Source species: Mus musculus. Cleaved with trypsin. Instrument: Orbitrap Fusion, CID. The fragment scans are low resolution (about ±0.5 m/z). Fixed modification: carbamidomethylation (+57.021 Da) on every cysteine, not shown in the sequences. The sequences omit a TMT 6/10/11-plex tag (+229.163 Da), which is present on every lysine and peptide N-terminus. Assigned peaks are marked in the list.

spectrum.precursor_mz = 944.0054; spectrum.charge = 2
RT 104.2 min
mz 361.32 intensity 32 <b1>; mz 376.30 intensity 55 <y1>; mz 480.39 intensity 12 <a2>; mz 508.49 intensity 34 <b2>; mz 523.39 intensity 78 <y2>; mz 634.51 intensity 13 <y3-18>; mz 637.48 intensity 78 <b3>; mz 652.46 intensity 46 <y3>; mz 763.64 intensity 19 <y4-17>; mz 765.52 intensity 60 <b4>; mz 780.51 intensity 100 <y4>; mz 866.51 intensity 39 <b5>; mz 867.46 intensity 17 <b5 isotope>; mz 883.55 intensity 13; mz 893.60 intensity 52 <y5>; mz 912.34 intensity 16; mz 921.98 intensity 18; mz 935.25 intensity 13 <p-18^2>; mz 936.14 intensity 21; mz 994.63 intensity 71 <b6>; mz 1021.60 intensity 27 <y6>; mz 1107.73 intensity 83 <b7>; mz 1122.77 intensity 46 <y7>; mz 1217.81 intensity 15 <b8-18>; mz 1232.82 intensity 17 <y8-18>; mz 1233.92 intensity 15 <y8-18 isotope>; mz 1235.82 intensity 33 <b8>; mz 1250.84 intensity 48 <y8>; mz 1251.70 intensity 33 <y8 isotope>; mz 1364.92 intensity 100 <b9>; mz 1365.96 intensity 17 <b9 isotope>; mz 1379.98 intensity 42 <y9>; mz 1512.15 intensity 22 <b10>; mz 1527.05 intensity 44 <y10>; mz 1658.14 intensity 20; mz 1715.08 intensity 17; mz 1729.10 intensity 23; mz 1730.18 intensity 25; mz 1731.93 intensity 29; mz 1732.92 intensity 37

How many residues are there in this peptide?
Residues: 11.

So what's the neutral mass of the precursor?
1885.996 Da, i.e. (m/z − 1.00728) × 2.

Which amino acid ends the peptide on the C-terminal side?
Lysine, written K.

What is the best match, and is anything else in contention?
#1 MFEQTQIQEFK	0.99